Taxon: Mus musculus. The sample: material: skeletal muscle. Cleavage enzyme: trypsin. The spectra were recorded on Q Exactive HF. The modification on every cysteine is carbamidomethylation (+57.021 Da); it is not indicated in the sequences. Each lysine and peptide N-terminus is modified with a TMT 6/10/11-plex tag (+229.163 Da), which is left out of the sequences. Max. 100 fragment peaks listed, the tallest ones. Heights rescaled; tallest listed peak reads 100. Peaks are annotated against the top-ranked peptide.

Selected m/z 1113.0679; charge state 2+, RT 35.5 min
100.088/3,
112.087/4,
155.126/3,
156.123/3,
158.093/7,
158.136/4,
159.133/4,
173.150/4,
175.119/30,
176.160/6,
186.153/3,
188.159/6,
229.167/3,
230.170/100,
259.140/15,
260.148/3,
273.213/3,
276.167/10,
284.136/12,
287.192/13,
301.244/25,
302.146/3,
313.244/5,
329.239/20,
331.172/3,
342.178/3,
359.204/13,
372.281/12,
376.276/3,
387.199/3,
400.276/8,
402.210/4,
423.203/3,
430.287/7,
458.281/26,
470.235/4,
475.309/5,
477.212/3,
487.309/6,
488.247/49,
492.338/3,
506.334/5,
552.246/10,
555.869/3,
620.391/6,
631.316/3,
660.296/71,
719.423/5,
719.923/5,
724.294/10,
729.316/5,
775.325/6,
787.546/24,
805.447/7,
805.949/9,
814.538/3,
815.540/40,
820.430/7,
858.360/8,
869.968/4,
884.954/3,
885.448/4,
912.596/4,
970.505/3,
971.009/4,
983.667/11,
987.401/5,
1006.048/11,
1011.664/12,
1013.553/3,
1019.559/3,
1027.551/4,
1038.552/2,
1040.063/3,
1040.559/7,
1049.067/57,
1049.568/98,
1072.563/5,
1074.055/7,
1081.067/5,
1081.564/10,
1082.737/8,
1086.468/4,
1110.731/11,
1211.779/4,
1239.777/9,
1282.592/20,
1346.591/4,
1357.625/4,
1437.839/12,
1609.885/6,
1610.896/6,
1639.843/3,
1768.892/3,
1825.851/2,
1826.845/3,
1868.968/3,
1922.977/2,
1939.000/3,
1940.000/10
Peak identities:
175.119  y1 +R
276.167  y2 +T
423.203  y3 +M[Oxidation]
552.246  y4 +E
724.294  y6 +GD
329.239  b1 +V
458.281  b2 +E
815.540  b3 +K
912.596  b4 +P
1011.664  b5 +V
1110.731  b6 +V
1239.777  b7 +E
620.391  b7^2+
158.093  y1-NH3
259.140  y2-NH3
359.204  y3-CH4SO
488.247  y4-CH4SO
660.296  y6-CH4SO
775.325  y7-CH4SO
1346.591  y12-CH4SO
1437.839  b9-CH4SO
1609.885  b11-CH4SO
301.244  a1
430.287  a2
787.546  a3
983.667  a5
1082.737  a6
1211.779  a7
1081.067  parent-CH4SO^2+
112.087  imm(R-NH3)
230.170  intact tag
1081.564  parent-CH4SO^2+ isotope
1610.896  b11-CH4SO isotope
Assignment: VEKPVVEM[Oxidation]DGDEM[Oxidation]TR
Posterior probability: 99%
Theoretical neutral mass: 2224.1121 Da
Precursor error: +4.1 ppm
Share of listed intensity explained: 55%
Cleavages seen: 12 of 14
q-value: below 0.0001
Observed mass: 2224.121 Da
Residues the ladder does not order: M8-D9, G10-D11